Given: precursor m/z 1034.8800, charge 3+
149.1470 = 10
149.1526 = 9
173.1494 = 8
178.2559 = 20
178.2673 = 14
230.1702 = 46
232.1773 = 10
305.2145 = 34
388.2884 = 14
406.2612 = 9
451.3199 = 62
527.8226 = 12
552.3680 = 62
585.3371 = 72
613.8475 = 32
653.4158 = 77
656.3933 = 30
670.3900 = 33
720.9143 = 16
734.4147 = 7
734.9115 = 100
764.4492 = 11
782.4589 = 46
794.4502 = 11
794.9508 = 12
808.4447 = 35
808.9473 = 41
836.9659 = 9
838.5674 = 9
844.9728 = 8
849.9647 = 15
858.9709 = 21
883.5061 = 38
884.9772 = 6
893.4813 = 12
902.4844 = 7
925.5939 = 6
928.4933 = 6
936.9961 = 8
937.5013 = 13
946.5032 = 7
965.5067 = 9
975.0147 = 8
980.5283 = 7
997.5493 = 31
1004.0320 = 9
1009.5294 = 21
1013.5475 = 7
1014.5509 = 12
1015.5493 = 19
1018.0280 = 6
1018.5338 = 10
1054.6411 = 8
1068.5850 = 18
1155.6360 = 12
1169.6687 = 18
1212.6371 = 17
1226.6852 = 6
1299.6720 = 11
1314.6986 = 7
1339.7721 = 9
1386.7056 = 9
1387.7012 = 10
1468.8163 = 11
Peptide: (tmtpro)-TK(tmtpro)SEN(deam)GLEFTSSGSANTETTK(tmtpro) [0.99]
Modified residues: a TMTpro tag on the N-terminus, a TMTpro tag on K2, deamidation on N5 and a TMTpro tag on K21 | Monoisotopic mass: 3101.6186 Da | Precursor mass error: -0.1 ppm | Backbone bonds with an ion: 19 of 20 | Protein: Non-selective voltage-gated ion channel VDAC1 (Vdac1, Q60932) | Location: 46-66 | Neutral mass: 3101.618 Da | Stretches of unproven order: G13-S14
Annotation: 451.3199 -> y1, 552.3680 -> y2, 653.4158 -> y3, 782.4589 -> y4, 883.5061 -> y5, 997.5493 -> y6, 1068.5850 -> y7, 1212.6371 -> y9, 1299.6720 -> y10, 1386.7056 -> y11, 406.2612 -> b1, 838.5674 -> b2, 925.5939 -> b3, 1054.6411 -> b4, 527.8226 -> b4²⁺, 1169.6687 -> b5, 585.3371 -> b5²⁺, 1226.6852 -> b6, 613.8475 -> b6²⁺, 1339.7721 -> b7, 670.3900 -> b7²⁺, 1468.8163 -> b8, 734.9115 -> b8²⁺, 808.4447 -> b9²⁺, 858.9709 -> b10²⁺, 902.4844 -> b11²⁺, 1018.0280 -> b14²⁺, 764.4492 -> y4-H2O, 980.5283 -> y6-NH3, 849.9647 -> b10-H2O²⁺, 893.4813 -> b11-H2O²⁺, 936.9961 -> b12-H2O²⁺, 965.5067 -> b13-H2O²⁺, 305.2145 -> whole tag, 808.9473 -> b9²⁺ 13C, 937.5013 -> b12-H2O²⁺ 13C, 1018.5338 -> b14²⁺ 13C, 1387.7012 -> y11 13C

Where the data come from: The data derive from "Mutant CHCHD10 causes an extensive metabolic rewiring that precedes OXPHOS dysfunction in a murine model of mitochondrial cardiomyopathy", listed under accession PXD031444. The origin of the sample is Mus musculus. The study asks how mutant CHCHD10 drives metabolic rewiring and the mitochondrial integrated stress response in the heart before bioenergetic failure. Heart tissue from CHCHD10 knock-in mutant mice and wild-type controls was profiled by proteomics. Conditions of this sample: material: heart. Proteins were proteolysed with trypsin. These are HCD spectra acquired on Orbitrap Fusion Lumos.